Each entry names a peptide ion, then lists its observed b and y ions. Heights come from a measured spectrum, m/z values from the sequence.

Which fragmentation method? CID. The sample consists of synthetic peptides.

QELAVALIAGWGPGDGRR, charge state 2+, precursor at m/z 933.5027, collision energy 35
[388.242,1000] "y3",
[804.952,790] "y16^2+",
[869.473,672] "y17^2+",
[838.503,414] "b8",
[909.540,334] "b9",
[663.357,291] "y13^2+",
[1478.764,281] "b15",
[725.419,275] "b7",
[1325.707,241] "y13",
[1152.641,214] "b11",
[966.562,194] "b10",
[714.364,191] "y7",
[1691.886,179] "b17",
[442.230,171] "b4",
[712.891,169] "y14^2+",
[371.193,153] "b3",
[1209.663,147] "b12",
[560.290,136] "y5",
[514.755,123] "y10^2+",
[748.410,114] "y15^2+",
[612.335,112] "b6",
[541.298,111] "b5",
[657.343,105] "y6",
[1424.776,77] "y14",
[1028.502,68] "y10",
[957.465,67] "y9",
[503.268,61] "y4",
[571.297,55] "y11^2+",
[1254.670,53] "y12",
[1363.737,50] "b14",
[479.236,43] "y9^2+",
[331.220,41] "y2",
[1306.715,30] "b13",
[1737.939,24] "y17",
[1535.785,13] "b16",
[1141.586,6] "y11"

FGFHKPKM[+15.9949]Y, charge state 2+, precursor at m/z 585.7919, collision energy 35
[554.264,1000] "y4",
[495.255,153] "b8^2+",
[617.319,149] "b5",
[682.359,102] "y5",
[489.224,99] "b4",
[483.747,84] "y7^2+",
[410.213,82] "y6^2+",
[842.467,66] "b7",
[512.258,65] "y8^2+",
[819.418,64] "y6",
[329.117,51] "y2",
[421.737,48] "b7^2+",
[457.212,12] "y3",
[352.166,9] "b3",
[205.097,8] "b2",
[714.372,5] "b6",
[966.487,5] "y7",
[182.081,2] "y1",
[1023.508,2] "y8",
[309.163,2] "b5^2+",
[989.503,1] "b8",
[245.116,1] "b4^2+",
[277.636,1] "y4^2+"

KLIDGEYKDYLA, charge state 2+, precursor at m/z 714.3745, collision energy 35
[669.851,1000] "b11^2+",
[656.361,673] "b6",
[470.297,336] "b4",
[958.452,286] "y8",
[613.309,208] "b10^2+",
[819.425,167] "b7",
[1062.547,122] "b9",
[947.520,122] "b8",
[1186.563,116] "y10",
[1073.479,113] "y9",
[772.388,95] "y6",
[531.777,94] "b9^2+",
[355.270,88] "b3",
[1299.647,85] "y11",
[1225.610,74] "b10",
[609.324,50] "y5",
[527.319,25] "b5",
[242.186,18] "b2",
[366.202,17] "y3",
[474.263,14] "b8^2+",
[901.430,14] "y7",
[203.139,7] "y2",
[481.229,4] "y4",
[650.327,3] "y11^2+",
[1338.694,3] "b11",
[410.216,3] "b7^2+",
[451.219,1] "y7^2+"

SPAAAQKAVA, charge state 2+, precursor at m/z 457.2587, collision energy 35
[412.735,1000] "b9^2+",
[725.394,518] "b8",
[398.203,427] "b5",
[363.201,360] "b8^2+",
[587.351,298] "y6",
[327.166,244] "b4",
[189.123,139] "y2",
[256.129,125] "b3",
[729.425,115] "y8",
[658.388,112] "y7",
[365.216,97] "y8^2+",
[516.314,78] "y5",
[185.092,76] "b2",
[388.255,71] "y4",
[824.462,69] "b9",
[526.262,68] "b6",
[654.357,45] "b7",
[260.160,7] "y3",
[826.478,1] "y9"

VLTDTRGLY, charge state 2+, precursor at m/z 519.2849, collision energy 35
[825.410,1000] "y7",
[213.160,236] "b2",
[856.489,235] "b8",
[413.209,146] "y7^2+",
[724.362,115] "y6",
[182.081,97] "y1",
[609.336,94] "y5",
[428.748,92] "b8^2+",
[429.234,73] "b4",
[314.207,49] "b3",
[469.751,48] "y8^2+",
[686.383,39] "b6",
[938.494,28] "y8",
[743.405,21] "b7",
[508.288,15] "y4",
[352.187,13] "y3",
[295.165,10] "y2",
[530.282,4] "b5",
[372.206,3] "b7^2+",
[343.695,2] "b6^2+",
[362.685,1] "y6^2+",
[254.648,1] "y4^2+"

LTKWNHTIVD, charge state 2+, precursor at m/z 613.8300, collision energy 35
[547.311,1000] "b9^2+",
[506.764,844] "y8^2+",
[557.288,448] "y9^2+",
[497.777,432] "b8^2+",
[529.313,224] "b4",
[994.547,188] "b8",
[780.415,166] "b6",
[884.426,130] "y7",
[584.304,122] "y5",
[1012.521,98] "y8",
[881.463,92] "b7",
[698.347,89] "y6",
[322.182,88] "b5^2+",
[390.711,77] "b6^2+",
[441.235,72] "b7^2+",
[233.113,62] "y2",
[447.245,58] "y4",
[215.139,54] "b2",
[643.356,45] "b5",
[343.234,40] "b3",
[1113.569,29] "y9",
[346.197,21] "y3",
[1093.615,10] "b9"

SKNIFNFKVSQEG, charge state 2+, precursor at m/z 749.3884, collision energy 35
[1055.516,1000] "y9",
[711.872,823] "b12^2+",
[647.336,658] "y6",
[647.351,658] "b11^2+",
[908.447,538] "y8",
[1078.604,493] "b9",
[1282.643,469] "y11",
[794.404,302] "y7",
[851.441,293] "b7",
[590.330,282] "b5",
[443.261,250] "b4",
[704.373,245] "b6",
[979.536,244] "b8",
[1168.600,235] "y10",
[1165.636,154] "b10",
[426.224,121] "b7^2+",
[330.177,104] "b3",
[420.173,86] "y4",
[519.241,77] "y5",
[216.134,67] "b2",
[1293.695,47] "b11",
[583.322,43] "b10^2+",
[333.140,36] "y3",
[528.261,18] "y9^2+",
[490.272,13] "b8^2+",
[324.172,3] "y6^2+",
[352.690,2] "b6^2+",
[1410.738,1] "y12"

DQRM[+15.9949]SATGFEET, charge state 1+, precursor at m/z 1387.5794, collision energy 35
[1272.552,1000] "y11",
[1268.521,97] "b11",
[1139.479,67] "b10",
[1144.494,28] "y10",
[806.346,5] "b7",
[988.393,4] "y9",
[705.298,4] "b6",
[1010.436,4] "b9",
[634.261,3] "b5",
[683.288,3] "y6",
[547.229,3] "b4",
[841.357,3] "y8",
[754.325,2] "y7",
[863.368,2] "b8",
[400.194,1] "b3",
[582.241,1] "y5"

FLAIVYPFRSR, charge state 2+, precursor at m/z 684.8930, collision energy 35
[662.373,1000] "y5",
[825.437,797] "y6",
[332.197,775] "b3",
[554.817,638] "y9^2+",
[924.505,636] "y7",
[261.160,527] "b2",
[519.298,323] "y8^2+",
[413.222,214] "y6^2+",
[1108.626,212] "y9",
[445.281,208] "b4",
[462.756,180] "y7^2+",
[1194.667,165] "b10",
[611.359,152] "y10^2+",
[544.349,112] "b5",
[262.151,107] "y2",
[1107.635,107] "b9",
[1037.589,96] "y8",
[418.252,73] "y3",
[1221.710,42] "y10",
[707.413,32] "b6",
[565.320,31] "y4",
[951.534,9] "b8",
[554.321,4] "b9^2+",
[804.465,3] "b7"

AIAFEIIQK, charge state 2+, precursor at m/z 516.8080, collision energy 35
[848.488,1000] "y7",
[777.451,316] "y6",
[185.128,187] "b2",
[630.382,165] "y5",
[886.503,162] "b8",
[256.166,108] "b3",
[424.747,95] "y7^2+",
[645.361,91] "b6",
[758.445,84] "b7",
[501.340,71] "y4",
[388.255,69] "y3",
[403.234,61] "b4",
[532.277,35] "b5",
[275.171,34] "y2",
[481.289,18] "y8^2+",
[389.229,13] "y6^2+",
[147.113,9] "y1",
[961.572,1] "y8",
[315.695,1] "y5^2+"

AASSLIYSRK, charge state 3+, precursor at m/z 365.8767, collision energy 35
[477.274,1000] "y8^2+",
[512.793,94] "y9^2+",
[143.081,74] "b2",
[433.758,21] "y7^2+",
[390.242,13] "y6^2+",
[390.246,13] "y3",
[553.309,13] "y4",
[277.158,11] "y4^2+",
[333.700,5] "y5^2+",
[230.114,4] "b3",
[430.230,4] "b5",
[147.113,2] "y1",
[666.393,2] "y5",
[543.314,1] "b6",
[475.259,1] "b9^2+",
[195.627,1] "y3^2+",
[303.214,1] "y2",
[317.146,1] "b4",
[779.477,1] "y6",
[706.377,1] "b7",
[866.509,1] "y7",
[793.409,1] "b8"

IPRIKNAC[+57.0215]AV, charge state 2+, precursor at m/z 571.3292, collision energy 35
[512.790,1000] "b9^2+",
[514.787,592] "y9^2+",
[477.271,567] "b8^2+",
[608.424,313] "b5",
[793.504,307] "b7",
[722.467,162] "b6",
[349.154,146] "y3",
[367.245,145] "b3",
[480.329,113] "b4",
[397.256,88] "b7^2+",
[775.413,85] "y7",
[662.329,50] "y6",
[466.261,48] "y8^2+",
[534.234,41] "y5",
[1028.567,39] "y9",
[931.514,35] "y8",
[388.210,29] "y7^2+",
[953.535,25] "b8",
[211.144,15] "b2",
[189.123,13] "y2",
[361.737,10] "b6^2+",
[1024.572,5] "b9"

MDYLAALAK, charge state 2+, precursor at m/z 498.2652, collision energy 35
[749.456,1000] "y7",
[473.308,495] "y5",
[864.483,437] "y8",
[586.392,339] "y6",
[247.075,337] "b2",
[410.138,273] "b3",
[402.271,150] "y4",
[523.222,89] "b4",
[594.259,63] "b5",
[778.380,52] "b7",
[375.231,47] "y7^2+",
[331.234,43] "y3",
[218.150,43] "y2",
[849.417,42] "b8",
[665.296,37] "b6",
[147.113,10] "y1",
[432.745,2] "y8^2+"

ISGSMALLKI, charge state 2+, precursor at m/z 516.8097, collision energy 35
[773.423,1000] "b8",
[451.262,881] "b9^2+",
[832.496,707] "y8",
[901.518,443] "b9",
[260.197,418] "y2",
[919.528,344] "y9",
[660.339,292] "b7",
[201.123,200] "b2",
[547.254,193] "b6",
[486.365,140] "y4",
[373.281,138] "y3",
[557.402,129] "y5",
[688.443,86] "y6",
[476.217,82] "b5",
[775.475,67] "y7",
[460.268,62] "y9^2+",
[345.177,40] "b4",
[258.145,12] "b3",
[279.205,5] "y5^2+",
[388.241,4] "y7^2+"